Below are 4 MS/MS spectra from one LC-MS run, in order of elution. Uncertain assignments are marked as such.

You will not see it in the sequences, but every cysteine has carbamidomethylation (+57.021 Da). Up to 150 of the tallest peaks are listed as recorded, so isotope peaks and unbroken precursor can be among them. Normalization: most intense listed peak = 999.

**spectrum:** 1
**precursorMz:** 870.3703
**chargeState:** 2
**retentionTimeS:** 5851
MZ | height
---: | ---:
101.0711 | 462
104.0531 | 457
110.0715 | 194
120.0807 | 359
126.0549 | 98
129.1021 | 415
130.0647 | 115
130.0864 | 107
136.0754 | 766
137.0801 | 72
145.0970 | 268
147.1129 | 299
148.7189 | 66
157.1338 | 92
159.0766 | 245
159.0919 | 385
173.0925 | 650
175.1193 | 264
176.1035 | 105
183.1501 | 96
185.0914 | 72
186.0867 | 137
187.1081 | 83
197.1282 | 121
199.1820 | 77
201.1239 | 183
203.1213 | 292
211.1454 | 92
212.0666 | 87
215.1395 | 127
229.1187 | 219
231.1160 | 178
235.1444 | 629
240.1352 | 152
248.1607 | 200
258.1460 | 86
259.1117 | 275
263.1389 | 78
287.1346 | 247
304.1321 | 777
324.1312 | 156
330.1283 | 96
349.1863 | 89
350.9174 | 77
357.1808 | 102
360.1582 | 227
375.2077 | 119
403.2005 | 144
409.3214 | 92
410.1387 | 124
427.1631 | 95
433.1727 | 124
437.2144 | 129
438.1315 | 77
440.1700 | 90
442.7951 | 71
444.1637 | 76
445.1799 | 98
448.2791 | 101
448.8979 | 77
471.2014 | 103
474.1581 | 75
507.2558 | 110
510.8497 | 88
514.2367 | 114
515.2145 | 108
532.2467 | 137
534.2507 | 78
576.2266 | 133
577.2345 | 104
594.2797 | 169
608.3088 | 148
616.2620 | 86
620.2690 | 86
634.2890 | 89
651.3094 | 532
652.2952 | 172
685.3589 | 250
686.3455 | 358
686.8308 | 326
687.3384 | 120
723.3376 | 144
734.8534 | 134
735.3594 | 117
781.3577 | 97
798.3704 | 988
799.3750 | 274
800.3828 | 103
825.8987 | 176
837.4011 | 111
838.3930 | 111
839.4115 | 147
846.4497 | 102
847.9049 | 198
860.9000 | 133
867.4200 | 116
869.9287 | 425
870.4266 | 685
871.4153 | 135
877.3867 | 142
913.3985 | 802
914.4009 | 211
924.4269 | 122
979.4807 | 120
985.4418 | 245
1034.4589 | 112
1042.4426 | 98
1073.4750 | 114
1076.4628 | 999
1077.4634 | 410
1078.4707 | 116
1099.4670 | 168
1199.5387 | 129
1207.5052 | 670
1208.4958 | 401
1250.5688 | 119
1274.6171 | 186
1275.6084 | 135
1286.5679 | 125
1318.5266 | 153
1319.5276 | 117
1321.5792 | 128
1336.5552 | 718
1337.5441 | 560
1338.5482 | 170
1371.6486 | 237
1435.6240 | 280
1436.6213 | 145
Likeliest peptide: TAMVEMYDFGSGTSSR selected as M+1
Probability correct: 0.99
Source protein: Glycerol-3-phosphate dehydrogenase (DPMN_189351, A0A9D4DUQ8); Location: 96-111
What each peak is: y(1) +R (175.1193), y(3) +SS (349.1863), y(5) +GT (507.2558), y(6) +S (594.2797), y(7) +G (651.3094), y(8) +F (798.3704), y(9) +D (913.3985), y(10) +Y (1076.4628), y(11) +M (1207.5052), y(12) +E (1336.5552), y(13) +V (1435.6240), b(2) +TA (173.0925), b(3) +M (304.1321), b(4) +V (403.2005), b(5) +E (532.2467), y(7)-NH3 (634.2890), y(8)-NH3 (781.3577), y(12)-H2O (1318.5266), b(5)-H2O (514.2367), a(2) (145.0970), a(4) (375.2077), int(GT) (159.0766), int(VE-CO) (201.1239), int(MV-CO) (203.1213), int(VE) (229.1187), int(MV) (231.1160), int(MVE) (360.1582), int(MYD) (410.1387), immonium M (104.0531), immonium F (120.0807), immonium Y (136.0754), immonium Y 13C (137.0801), y(8) 13C (799.3750), y(8) 13C2 (800.3828), y(9) 13C (914.4009), y(10) 13C (1077.4634), y(10) 13C2 (1078.4707), y(12)-H2O 13C (1319.5276), y(13) 13C (1436.6213)

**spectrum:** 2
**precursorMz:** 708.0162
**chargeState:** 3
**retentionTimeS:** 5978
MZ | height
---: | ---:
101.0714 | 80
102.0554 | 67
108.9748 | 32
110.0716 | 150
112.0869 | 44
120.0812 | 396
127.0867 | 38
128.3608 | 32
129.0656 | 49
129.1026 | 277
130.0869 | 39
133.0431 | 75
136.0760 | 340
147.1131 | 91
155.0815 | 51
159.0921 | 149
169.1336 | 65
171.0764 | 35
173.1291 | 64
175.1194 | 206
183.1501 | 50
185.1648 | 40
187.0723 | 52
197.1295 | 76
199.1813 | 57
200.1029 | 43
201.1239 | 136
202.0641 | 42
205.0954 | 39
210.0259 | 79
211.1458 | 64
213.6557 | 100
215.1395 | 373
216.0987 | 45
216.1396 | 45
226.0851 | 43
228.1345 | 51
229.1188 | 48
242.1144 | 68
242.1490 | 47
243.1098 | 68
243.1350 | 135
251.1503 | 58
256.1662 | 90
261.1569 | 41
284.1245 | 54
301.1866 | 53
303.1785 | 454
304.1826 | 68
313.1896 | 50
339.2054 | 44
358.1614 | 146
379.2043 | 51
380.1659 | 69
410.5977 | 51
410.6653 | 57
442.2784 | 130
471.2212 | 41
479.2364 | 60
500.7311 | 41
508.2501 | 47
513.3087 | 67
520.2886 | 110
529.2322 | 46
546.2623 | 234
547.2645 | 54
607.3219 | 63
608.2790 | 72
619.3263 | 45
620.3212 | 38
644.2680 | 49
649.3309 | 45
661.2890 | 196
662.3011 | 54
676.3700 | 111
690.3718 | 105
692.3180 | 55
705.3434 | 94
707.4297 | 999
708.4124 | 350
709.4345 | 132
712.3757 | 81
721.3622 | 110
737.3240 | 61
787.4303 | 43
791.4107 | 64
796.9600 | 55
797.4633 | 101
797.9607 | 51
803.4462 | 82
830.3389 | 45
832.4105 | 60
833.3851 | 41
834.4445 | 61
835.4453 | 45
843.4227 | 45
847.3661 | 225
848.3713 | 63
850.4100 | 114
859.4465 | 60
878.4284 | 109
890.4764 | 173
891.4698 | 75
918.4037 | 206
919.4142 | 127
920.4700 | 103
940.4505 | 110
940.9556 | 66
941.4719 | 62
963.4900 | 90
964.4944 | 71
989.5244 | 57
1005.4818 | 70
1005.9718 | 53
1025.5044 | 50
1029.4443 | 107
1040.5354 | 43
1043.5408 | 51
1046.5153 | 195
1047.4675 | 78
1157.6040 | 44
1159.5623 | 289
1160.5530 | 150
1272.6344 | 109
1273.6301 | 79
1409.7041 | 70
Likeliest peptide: no reliable match

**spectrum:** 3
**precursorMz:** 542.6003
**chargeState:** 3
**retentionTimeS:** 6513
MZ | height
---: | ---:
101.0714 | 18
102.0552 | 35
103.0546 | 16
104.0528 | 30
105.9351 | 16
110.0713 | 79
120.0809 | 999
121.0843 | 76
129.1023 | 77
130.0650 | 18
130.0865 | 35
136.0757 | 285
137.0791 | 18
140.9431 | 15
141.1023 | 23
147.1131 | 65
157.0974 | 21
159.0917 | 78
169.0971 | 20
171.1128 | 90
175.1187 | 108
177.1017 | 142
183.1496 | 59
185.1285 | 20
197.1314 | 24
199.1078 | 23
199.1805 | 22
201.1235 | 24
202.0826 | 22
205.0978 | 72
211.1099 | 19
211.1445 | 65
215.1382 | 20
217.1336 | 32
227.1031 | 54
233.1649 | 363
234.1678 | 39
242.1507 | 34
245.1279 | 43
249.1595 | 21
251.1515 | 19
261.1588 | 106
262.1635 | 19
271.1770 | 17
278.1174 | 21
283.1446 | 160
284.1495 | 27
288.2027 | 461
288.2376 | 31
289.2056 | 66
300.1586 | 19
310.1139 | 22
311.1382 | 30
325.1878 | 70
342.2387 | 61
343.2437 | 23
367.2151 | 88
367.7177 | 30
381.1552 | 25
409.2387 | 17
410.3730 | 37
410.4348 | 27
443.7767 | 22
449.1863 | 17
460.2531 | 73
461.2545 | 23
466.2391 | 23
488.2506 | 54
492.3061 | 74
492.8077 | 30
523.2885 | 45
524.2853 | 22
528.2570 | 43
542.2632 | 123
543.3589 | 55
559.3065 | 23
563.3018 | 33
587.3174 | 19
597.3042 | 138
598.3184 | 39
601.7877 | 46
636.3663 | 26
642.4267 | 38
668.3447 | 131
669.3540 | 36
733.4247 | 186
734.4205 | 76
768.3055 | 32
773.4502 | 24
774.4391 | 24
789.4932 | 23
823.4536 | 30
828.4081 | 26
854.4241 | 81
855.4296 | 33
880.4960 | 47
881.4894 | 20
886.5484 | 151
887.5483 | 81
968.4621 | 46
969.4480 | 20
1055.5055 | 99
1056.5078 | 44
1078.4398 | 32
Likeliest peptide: FLYFSNWAHGDVR[Methyl]
Probability correct: 0.40
Other possibilities: FLYFSNWAHGD[Methyl]VR (confidence 0.25); other (confidence 0.35)
The site of the modification is ambiguous.
What each peak is for the leading candidate: y(2) +VR[Methyl] (288.2027), y(4) +GD (460.2531), y(5) +H (597.3042), y(6) +A (668.3447), y(7) +W (854.4241), y(8) +N (968.4621), y(9) +S (1055.5055), y(9)²⁺ (528.2570), y(10)²⁺ +F (601.7877), b(2) +FL (261.1588), y(2)-NH3 (271.1770), a(2) (233.1649), int(SN) (202.0826), int(YF-CO) (283.1446), int(HGD) (310.1139), int(YF) (311.1382), immonium H (110.0713), immonium F (120.0809), immonium Y (136.0757), immonium W (159.0917), immonium F 13C (121.0843), immonium Y 13C (137.0791), a(2) 13C (234.1678), b(2) 13C (262.1635), int(YF-CO) 13C (284.1495), y(2) 13C (289.2056), y(4) 13C (461.2545), y(6) 13C (669.3540), y(7) 13C (855.4296), y(9) 13C (1056.5078)

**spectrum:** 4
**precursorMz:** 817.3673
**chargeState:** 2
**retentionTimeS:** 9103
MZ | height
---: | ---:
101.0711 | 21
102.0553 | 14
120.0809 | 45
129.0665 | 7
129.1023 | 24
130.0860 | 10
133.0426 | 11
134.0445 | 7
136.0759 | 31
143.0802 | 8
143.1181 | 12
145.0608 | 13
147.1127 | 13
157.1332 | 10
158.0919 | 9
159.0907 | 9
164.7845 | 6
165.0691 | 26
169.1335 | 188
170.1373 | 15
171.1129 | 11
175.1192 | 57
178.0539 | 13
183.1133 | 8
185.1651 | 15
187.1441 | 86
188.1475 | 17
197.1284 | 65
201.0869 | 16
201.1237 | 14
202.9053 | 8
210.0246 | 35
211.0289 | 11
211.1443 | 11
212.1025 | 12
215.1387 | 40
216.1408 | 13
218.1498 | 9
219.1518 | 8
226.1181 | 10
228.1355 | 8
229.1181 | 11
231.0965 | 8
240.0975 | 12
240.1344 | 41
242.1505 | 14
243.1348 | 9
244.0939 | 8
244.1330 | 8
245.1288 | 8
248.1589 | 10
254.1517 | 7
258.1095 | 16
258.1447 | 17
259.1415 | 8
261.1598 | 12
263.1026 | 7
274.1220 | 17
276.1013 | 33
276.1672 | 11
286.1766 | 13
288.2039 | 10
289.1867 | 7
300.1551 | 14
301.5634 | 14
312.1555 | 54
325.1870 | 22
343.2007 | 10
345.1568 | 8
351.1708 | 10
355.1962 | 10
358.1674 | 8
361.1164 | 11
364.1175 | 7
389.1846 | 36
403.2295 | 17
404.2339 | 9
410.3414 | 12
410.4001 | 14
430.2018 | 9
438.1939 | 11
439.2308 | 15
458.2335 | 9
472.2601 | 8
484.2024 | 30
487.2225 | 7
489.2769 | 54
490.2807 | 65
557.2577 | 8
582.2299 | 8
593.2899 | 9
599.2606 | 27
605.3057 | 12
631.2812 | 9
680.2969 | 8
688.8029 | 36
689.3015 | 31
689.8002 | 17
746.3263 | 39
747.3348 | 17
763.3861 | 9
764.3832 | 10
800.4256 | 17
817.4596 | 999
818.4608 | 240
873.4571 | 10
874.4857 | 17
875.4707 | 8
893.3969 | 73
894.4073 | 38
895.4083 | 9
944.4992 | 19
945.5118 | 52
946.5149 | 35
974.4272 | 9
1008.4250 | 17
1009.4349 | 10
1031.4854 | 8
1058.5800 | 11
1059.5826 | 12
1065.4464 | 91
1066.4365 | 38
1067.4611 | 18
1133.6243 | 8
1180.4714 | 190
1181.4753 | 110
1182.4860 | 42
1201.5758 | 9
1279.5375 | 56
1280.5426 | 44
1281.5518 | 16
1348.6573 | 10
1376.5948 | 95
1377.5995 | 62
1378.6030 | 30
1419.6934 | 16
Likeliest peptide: [Carbamyl]-TIPVDGDFFCYTR
Probability correct: 0.85
Other possibilities: other (confidence 0.15)
Source protein: Omega-crystallin (DPMN_143512, A0A9D4GGH5); Location: 139-151
What each peak is: y(1) +R (175.1192), y(2) +T (276.1672), y(3) +Y (439.2308), y(4) +C (599.2606), y(5) +F (746.3263), y(6) +F (893.3969), y(7) +D (1008.4250), y(8) +G (1065.4464), y(9) +D (1180.4714), y(10) +V (1279.5375), y(11) +P (1376.5948), y(11)²⁺ (688.8029), b(1) +[Carbamyl]-T (145.0608), b(2) +I (258.1447), b(3) +P (355.1962), y(1)-NH3 (158.0919), y(2)-NH3 (259.1415), y(4)-NH3 (582.2299), y(6)-H2O²⁺ (438.1939), b(2)-H2O (240.1344), int(PVD) (312.1555), int(PVDGD) (484.2024), immonium F (120.0809), immonium C(cam) (133.0426), immonium Y (136.0759), y(11)²⁺ 13C (689.3015), y(11)²⁺ 13C2 (689.8002), y(5) 13C (747.3348), y(6) 13C (894.4073), y(6) 13C2 (895.4083), y(7) 13C (1009.4349), y(9) 13C (1181.4753), y(9) 13C2 (1182.4860), y(10) 13C (1280.5426), y(10) 13C2 (1281.5518), y(11) 13C (1377.5995), y(11) 13C2 (1378.6030)

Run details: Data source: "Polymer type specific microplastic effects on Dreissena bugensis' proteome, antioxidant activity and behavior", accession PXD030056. The sample analysed here came from Dreissena rostriformis bugensis. The sample: material: digestive gland. The proteins were cleaved with trypsin. The instrument was Q Exactive HF-X.